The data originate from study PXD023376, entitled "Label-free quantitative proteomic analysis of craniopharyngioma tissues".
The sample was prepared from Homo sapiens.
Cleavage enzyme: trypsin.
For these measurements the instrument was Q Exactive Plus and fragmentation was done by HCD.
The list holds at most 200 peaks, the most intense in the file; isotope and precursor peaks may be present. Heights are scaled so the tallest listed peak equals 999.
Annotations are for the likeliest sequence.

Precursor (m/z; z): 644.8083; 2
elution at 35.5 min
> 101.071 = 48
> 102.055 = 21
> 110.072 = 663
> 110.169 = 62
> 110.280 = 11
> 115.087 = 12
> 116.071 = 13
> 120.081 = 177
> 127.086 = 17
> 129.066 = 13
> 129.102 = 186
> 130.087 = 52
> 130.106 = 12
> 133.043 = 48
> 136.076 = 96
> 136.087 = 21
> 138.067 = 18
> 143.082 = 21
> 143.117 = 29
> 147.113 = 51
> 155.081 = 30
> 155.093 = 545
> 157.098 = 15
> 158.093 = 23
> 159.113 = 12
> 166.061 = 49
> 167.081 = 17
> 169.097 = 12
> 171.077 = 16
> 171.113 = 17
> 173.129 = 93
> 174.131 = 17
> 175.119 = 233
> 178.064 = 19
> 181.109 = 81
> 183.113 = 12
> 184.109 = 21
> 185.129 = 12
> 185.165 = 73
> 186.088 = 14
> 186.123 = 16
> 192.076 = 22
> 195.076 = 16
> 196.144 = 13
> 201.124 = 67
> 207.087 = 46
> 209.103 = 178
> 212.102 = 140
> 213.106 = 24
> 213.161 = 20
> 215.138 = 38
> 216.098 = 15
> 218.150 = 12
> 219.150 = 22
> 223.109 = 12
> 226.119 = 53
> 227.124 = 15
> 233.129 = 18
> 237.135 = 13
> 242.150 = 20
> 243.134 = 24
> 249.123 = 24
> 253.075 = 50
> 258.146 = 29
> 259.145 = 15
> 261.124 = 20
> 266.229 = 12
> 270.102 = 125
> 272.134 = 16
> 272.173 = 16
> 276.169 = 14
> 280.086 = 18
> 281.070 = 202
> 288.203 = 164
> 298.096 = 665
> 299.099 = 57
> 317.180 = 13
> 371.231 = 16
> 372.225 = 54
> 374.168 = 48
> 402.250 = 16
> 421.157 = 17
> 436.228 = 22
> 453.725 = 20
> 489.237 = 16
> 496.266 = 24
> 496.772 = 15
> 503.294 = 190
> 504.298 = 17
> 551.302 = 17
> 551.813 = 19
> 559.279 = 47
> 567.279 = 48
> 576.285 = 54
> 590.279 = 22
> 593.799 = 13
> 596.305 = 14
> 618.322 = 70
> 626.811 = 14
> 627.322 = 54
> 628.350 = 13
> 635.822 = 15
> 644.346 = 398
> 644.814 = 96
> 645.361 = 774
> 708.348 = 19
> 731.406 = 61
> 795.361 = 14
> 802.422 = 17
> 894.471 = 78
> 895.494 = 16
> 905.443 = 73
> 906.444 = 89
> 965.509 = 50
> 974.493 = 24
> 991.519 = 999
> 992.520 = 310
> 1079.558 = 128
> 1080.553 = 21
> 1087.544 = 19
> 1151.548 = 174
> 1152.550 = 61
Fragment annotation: imm(H) = 110.072, imm(C(cam)) = 133.043, imm(Y) = 136.076, y1-NH3 = 158.093, y1 = 175.119, TI internal = 215.138, PY-CO internal = 233.129, PY internal = 261.124, a2 = 270.102, y2-NH3 = 272.134, b2-H2O = 280.086, b2 = 298.096, b2 isotope = 299.099, y3 = 402.250, C[+57.0215]PY internal = 421.157, PYLD internal = 489.237, y8++ = 496.266, y8++ isotope = 496.772, y4 = 503.294, y4 isotope = 504.298, y9-H2O++ = 567.279, y9++ = 576.285, PYLDT internal = 590.279, y5 = 618.322, precursor++ = 644.814, y6 = 731.406, y7 = 894.471, y8-NH3 = 974.493, y8 = 991.519, y8 isotope = 992.520, y9 = 1151.548, y9 isotope = 1152.550
Interpretation: HC[+57.0215]PYLDTINR
Match probability: 0.99
Chemical formula: C55H85N17O17S | Monoisotopic mass: 1287.6030 Da | Protein: Ubiquitin carboxyl-terminal hydrolase 39 (USP39, Q53GS9) | Position in protein: 104-113 | Observed mass: 1287.602 Da | Residues whose order the peaks leave open: I8-N9